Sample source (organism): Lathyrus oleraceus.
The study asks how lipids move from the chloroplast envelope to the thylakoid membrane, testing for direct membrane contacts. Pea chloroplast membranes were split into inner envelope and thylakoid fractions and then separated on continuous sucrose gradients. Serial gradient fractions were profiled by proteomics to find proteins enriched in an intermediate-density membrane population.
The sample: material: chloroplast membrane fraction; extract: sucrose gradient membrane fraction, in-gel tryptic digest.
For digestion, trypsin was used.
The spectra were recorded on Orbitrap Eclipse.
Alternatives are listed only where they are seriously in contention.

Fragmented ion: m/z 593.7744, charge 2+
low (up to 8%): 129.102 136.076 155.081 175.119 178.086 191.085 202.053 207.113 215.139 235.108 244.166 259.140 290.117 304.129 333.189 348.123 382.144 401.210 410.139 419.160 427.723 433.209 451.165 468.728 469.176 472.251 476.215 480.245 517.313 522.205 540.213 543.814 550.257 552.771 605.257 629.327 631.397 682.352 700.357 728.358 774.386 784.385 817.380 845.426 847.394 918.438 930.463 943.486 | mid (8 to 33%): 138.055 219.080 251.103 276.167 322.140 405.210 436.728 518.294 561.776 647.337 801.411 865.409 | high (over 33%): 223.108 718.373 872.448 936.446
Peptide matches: {"SYAM(ox)AELETR": "99%"}
Modifications: oxidation on M4
Elemental formula: C49H79N13O19S
Error: +0.6 ppm
Share of listed intensity explained: 89%
Cleavages seen: 9 of 9
Source protein: Clp R domain-containing protein (KIW84_013161, A0A9D5BJM7)
Position in protein: 104-113
Taxon: Pisum sativum
Neutral mass: 1185.534 Da
Fragment matches:
136.076,imm Y
175.119,y1
191.085,int. AM(ox)-CO
207.113,int. YA-CO
219.080,int. AM(ox)
223.108,a2
235.108,int. YA
251.103,b2
259.140,y2-NH3
276.167,y2
290.117,int. AM(ox)A
304.129,b3-H2O
322.140,b3
348.123,int. M(ox)AE
382.144,int. YAM(ox)
401.210,y7-CH4SO++
405.210,y3
419.160,int. AM(ox)AE
433.209,y7++
436.728,y8-CH4SO++
451.165,b4-H2O
468.728,y8++
469.176,b4
476.215,b5-CH4SO
518.294,y4
522.205,b5-H2O
540.213,b5
550.257,y9++
561.776,p-CH4SO++
605.257,b6-CH4SO
629.327,y5-H2O
647.337,y5
700.357,y6-H2O
718.373,y6
801.411,y7-CH4SO
847.394,y7-H2O
865.409,y7
872.448,y8-CH4SO
918.438,y8-H2O
936.446,y8